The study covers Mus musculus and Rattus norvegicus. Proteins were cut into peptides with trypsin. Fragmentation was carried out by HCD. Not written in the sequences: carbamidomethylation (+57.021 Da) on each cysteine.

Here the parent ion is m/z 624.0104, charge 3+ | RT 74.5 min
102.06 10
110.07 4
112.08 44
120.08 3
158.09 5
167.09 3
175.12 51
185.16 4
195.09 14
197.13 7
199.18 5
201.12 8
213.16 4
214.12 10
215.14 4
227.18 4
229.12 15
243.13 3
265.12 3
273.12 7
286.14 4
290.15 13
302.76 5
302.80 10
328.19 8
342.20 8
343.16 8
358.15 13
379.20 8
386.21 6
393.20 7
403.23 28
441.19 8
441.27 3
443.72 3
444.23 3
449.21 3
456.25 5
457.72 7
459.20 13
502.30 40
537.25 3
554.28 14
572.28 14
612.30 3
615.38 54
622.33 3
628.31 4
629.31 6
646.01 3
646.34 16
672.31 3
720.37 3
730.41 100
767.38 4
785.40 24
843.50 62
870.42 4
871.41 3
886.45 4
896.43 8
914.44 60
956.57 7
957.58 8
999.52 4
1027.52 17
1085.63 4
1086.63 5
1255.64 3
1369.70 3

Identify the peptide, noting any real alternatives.
GHYTIGK[Formyl]EIIDLVLDR - 90%

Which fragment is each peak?
102.06: imm(E), 110.07: imm(H), 158.09: y1-NH3+, 167.09: a2+, 175.12: y1+, 185.16: int. LV-CO, 195.09: b2+, 197.13: int. TI-H2O, 199.18: int. II-CO, 201.12: int. ID-CO, 213.16: int. LV, 214.12: int. GK[Formyl], 215.14: int. TI, 227.18: int. II, 229.12: int. ID, 243.13: int. EI, 265.12: int. YT, 273.12: y2-NH3+, 286.14: int. K[Formyl]E, 290.15: y2+, 328.19: int. DLV, 342.20: int. IID, 343.16: int. GK[Formyl]E, 358.15: b3+, 386.21: y3-NH3+, 393.20: b7++, 403.23: y3+, 441.19: b4-H2O+, 449.21: b8-NH3++, 456.25: int. IGK[Formyl]E, 457.72: b8++, 459.20: b4+, 502.30: y4+, 554.28: b5-H2O+, 572.28: b5+, 615.38: y5+, 629.31: b6+, 730.41: y6+, 767.38: b7-H2O+, 785.40: b7+, 843.50: y7+, 886.45: a8+, 896.43: b8-H2O+, 914.44: b8+, 999.52: a9+, 1027.52: b9+, 1085.63: y9+, 1086.63: y9+ isotope, 1255.64: b11+

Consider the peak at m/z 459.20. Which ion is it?
The identity of the m/z 459.20 peak is b4+: the first 4 residues (GHYT), charge 1+.

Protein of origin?
Tubulin alpha-1A chain (Tuba1a, P68369, Mus musculus), residues 106 to 121; number of other genes with the same peptide: 7.

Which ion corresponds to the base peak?
The peak at m/z 730.41 is y6+: the last 6 residues (DLVLDR), charge 1+.